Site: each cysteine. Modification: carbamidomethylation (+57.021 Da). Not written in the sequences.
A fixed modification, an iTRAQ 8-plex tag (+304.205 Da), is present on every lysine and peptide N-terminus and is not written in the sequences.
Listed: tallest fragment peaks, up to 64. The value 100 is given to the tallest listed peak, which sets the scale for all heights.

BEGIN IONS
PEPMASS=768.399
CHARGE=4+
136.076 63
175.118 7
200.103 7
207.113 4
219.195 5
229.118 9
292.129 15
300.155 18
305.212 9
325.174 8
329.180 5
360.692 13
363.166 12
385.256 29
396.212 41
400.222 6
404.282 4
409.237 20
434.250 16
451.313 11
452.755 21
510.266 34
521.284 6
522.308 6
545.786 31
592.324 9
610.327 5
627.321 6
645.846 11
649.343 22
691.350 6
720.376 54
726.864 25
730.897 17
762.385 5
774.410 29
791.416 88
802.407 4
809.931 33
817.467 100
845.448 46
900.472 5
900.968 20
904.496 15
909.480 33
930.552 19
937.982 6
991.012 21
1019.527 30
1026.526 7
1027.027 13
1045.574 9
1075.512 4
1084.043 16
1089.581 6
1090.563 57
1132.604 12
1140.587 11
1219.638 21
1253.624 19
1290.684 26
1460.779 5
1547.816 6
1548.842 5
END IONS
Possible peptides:
1. ESAGAALDAYQAASGIASSDLPPTHPIR, probability 99%
Formula: C126[13C]7H212N37[15N]O45 | Source protein: 14-3-3 domain-containing protein (PTTT1_LOCUS22223, A0A8J9X2B9) | Location: 138-165
Fragment assignments:
| m/z | ion |
|---|---|
| 175.118 | y1 |
| 385.256 | y3 |
| 522.308 | y4 |
| 817.467 | y7 |
| 409.237 | y7++ |
| 930.552 | y8 |
| 1045.574 | y9 |
| 1132.604 | y10 |
| 1219.638 | y11 |
| 610.327 | y11++ |
| 1290.684 | y12 |
| 645.846 | y12++ |
| 1460.779 | y14 |
| 730.897 | y14++ |
| 1547.816 | y15 |
| 774.410 | y15++ |
| 809.931 | y16++ |
| 845.448 | y17++ |
| 909.480 | y18++ |
| 991.012 | y19++ |
| 1026.526 | y20++ |
| 1084.043 | y21++ |
| 1140.587 | y22++ |
| 434.250 | b1 |
| 521.284 | b2 |
| 592.324 | b3 |
| 649.343 | b4 |
| 720.376 | b5 |
| 791.416 | b6 |
| 904.496 | b7 |
| 1019.527 | b8 |
| 1090.563 | b9 |
| 1253.624 | b10 |
| 900.472 | y18-H2O++ |
| 900.968 | y18-NH3++ |
| 1075.512 | y21-NH3++ |
| 200.103 | int QA |
| 229.118 | int LD |
| 292.129 | int YQ |
| 300.155 | int ALD |
| 329.180 | int ASGI |
| 363.166 | int AYQ |
| 136.076 | imm. Y |
| 305.212 | tag ion |
| 1027.027 | y20++ M+1 |

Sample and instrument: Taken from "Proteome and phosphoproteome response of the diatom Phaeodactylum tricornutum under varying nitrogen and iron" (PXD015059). The sample comes from Phaeodactylum tricornutum. The sample: material: cells. Digestion protease: trypsin. Recorded on LTQ Orbitrap Velos.